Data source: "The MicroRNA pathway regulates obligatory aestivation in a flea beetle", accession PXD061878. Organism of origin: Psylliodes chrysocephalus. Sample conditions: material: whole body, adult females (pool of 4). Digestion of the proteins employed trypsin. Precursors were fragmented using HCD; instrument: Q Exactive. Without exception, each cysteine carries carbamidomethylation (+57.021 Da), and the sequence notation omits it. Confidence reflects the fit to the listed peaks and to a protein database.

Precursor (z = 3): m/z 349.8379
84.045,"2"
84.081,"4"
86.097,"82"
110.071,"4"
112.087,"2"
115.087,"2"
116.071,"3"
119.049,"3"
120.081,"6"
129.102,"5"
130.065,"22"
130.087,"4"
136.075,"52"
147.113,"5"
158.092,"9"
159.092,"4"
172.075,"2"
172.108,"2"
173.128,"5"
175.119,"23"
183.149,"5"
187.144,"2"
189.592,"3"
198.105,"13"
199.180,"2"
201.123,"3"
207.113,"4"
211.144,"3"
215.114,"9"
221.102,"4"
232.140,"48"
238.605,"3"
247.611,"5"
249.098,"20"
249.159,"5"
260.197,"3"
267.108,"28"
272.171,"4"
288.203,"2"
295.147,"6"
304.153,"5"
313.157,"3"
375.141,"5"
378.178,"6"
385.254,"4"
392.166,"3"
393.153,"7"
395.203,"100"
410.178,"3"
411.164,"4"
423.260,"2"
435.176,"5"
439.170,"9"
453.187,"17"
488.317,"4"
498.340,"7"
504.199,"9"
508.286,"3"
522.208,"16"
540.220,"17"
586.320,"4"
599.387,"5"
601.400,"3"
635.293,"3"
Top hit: EHWSIYGR (99%)
PTMs: none
Elemental formula: C48H66N14O13
Precursor mass error: -1.4 ppm
Backbone bonds with an ion: 6 of 7
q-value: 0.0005
From protein: phosphoglucomutase (alpha-D-glucose-1,6-bisphosphate-dependent) (PSYICH_LOCUS15297, A0A9P0GIZ6)
Location: 418-425
Measured neutral mass: 1046.492 Da
Ion assignments: 175.12 [y1], 232.14 [y2], 395.20 [y3], 198.11 [y3^2], 508.29 [y4], 267.11 [b2], 453.19 [b3], 540.22 [b4], 158.09 [y1-17], 215.11 [y2-17], 378.18 [y3-17], 189.59 [y3-17^2], 249.10 [b2-18], 435.18 [b3-18], 522.21 [b4-18], 635.29 [b5-18], 173.13 [SI-28 internal], 201.12 [SI internal], 84.05 [imm. E-18], 86.10 [imm. L/I], 110.07 [imm. H], 112.09 [imm. R-17], 136.08 [imm. Y], 159.09 [imm. W]